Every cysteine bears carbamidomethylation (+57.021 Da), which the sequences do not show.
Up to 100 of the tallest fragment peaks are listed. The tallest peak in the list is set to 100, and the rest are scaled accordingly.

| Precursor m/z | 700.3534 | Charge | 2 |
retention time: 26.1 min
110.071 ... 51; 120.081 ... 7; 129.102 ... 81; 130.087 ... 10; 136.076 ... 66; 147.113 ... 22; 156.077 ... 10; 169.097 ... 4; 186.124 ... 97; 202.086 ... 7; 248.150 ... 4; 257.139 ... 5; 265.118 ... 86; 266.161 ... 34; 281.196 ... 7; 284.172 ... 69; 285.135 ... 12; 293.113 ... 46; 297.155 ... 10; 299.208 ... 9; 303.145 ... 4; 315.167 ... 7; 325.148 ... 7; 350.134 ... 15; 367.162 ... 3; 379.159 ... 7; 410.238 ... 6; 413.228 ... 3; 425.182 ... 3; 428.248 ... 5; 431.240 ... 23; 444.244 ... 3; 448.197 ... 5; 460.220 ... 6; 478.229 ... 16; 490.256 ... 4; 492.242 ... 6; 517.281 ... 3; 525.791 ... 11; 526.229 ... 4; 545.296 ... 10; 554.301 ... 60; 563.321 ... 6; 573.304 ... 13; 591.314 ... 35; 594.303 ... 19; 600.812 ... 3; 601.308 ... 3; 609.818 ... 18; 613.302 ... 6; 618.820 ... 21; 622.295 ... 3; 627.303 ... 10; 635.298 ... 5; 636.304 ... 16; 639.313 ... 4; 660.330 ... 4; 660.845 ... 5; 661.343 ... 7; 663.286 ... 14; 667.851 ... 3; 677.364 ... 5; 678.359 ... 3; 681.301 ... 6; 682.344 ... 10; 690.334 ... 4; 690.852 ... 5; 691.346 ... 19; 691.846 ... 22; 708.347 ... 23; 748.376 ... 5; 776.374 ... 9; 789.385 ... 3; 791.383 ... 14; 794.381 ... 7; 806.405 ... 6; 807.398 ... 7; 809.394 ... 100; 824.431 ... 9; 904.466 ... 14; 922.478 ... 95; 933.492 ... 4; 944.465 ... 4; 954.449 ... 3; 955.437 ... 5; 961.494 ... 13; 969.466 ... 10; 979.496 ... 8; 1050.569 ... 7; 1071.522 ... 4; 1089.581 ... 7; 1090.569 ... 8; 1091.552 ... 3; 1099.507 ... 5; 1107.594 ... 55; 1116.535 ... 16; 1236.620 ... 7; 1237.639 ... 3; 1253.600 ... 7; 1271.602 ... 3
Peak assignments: 147.113 = y1; 284.172 = y2; 431.240 = y3; 594.303 = y4; 708.347 = y5; 809.394 = y6; 922.478 = y7; 1050.569 = y8; 525.791 = y8²⁺; 1107.594 = y9; 554.301 = y9²⁺; 618.820 = y10²⁺; 293.113 = b2; 350.134 = b3; 478.229 = b4; 591.314 = b5; 806.405 = b7; 969.466 = b8; 1116.535 = b9; 1253.600 = b10; 627.303 = b10²⁺; 129.102 = y1-H2O; 130.087 = y1-NH3; 266.161 = y2-H2O; 413.228 = y3-H2O; 791.383 = y6-H2O; 904.466 = y7-H2O; 517.281 = y8-NH3²⁺; 1089.581 = y9-H2O; 1090.569 = y9-NH3; 545.296 = y9-H2O²⁺; 609.818 = y10-H2O²⁺; 460.220 = b4-H2O; 573.304 = b5-H2O; 789.385 = b7-NH3; 1099.507 = b9-NH3; 265.118 = a2; 563.321 = a5; 691.346 = precursor-H2O²⁺; 691.846 = precursor-NH3²⁺; 186.124 = internal GK; 257.139 = internal FH-CO; 285.135 = internal FH; 297.155 = internal EGK-H2O; 299.208 = internal GKI; 315.167 = internal EGK; 379.159 = internal TNY; 425.182 = internal NYF; 428.248 = internal EGKI; 448.197 = internal YFH; 492.242 = internal ITNY; 526.229 = internal TNYF; 110.071 = imm. H; 120.081 = imm. F; 136.076 = imm. Y
Sequence: YEGKITNYFHK
Confidence: 0.99
Modified residues: none | Formula: C66H94N16O18 | Monoisotopic mass: 1398.6932 Da | Precursor error: -0.7 ppm | Neutral mass: 1398.692 Da | Residues whose order the peaks leave open: none

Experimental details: Experimental condition: run type: standard. These are HCD spectra. These are synthetic peptides, not a digest.